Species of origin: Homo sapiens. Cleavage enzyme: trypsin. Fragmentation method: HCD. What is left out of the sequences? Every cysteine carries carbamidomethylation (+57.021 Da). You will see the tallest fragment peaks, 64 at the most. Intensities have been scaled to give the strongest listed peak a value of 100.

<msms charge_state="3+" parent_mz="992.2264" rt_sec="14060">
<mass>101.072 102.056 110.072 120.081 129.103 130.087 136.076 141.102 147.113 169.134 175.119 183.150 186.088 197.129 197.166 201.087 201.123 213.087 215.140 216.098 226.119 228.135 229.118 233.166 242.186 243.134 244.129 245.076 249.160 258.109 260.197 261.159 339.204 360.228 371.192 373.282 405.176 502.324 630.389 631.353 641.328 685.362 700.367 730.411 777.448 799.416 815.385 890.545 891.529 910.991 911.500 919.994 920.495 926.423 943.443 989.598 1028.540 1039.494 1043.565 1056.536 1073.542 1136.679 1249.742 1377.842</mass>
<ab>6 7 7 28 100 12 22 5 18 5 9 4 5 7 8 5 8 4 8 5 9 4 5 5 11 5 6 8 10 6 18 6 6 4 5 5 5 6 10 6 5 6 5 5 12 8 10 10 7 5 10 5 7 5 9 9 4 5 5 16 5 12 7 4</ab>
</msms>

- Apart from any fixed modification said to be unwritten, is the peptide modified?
  Nope.

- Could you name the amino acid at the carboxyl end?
  Lysine, i.e. K.

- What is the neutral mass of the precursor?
  M = (m/z − 1.00728) × 3 = 2973.657 Da.

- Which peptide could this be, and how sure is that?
    KLGGSQEDQIKNAIDKLFVLFGAEILK, confident, 99%

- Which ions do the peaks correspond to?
  y1 = 147.113 | y2 = 260.197 | y3 = 373.282 | y4 = 502.324 | y6 = 630.389 | y7 = 777.448 | y8 = 890.545 | y9 = 989.598 | y10 = 1136.679 | y11 = 1249.742 | y12 = 1377.842 | b2 = 242.186 | b7 = 700.367 | b8 = 815.385 | b9 = 943.443 | b10 = 1056.536 | b13^2+ = 685.362 | b15^2+ = 799.416 | b17^2+ = 919.994 | y1-H2O = 129.103 | y1-NH3 = 130.087 | b3-H2O^2+ = 141.102 | b4-NH3 = 339.204 | b9-NH3 = 926.423 | b10-NH3 = 1039.494 | b12-NH3^2+ = 641.328 | b17-H2O^2+ = 910.991 | b17-NH3^2+ = 911.500 | a10 = 1028.540 | int. NA = 186.088 | int. AE = 201.087 | int. ID-CO = 201.123 | int. EI-CO = 215.140 | int. SQ = 216.098 | int. LGG = 228.135 | int. ID = 229.118 | int. LF-CO = 233.166 | int. EI = 243.134 | int. DK = 244.129 | int. ED = 245.076 | int. QE = 258.109 | int. LF = 261.159 | int. LFV = 360.228 | int. GAEI = 371.192 | int. FGAE = 405.176 | imm. Q = 101.072 | imm. E = 102.056 | imm. F = 120.081 | b17^2+ isotope = 920.495

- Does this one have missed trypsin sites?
  Number missed: 3, directly after K1, K11 and K16.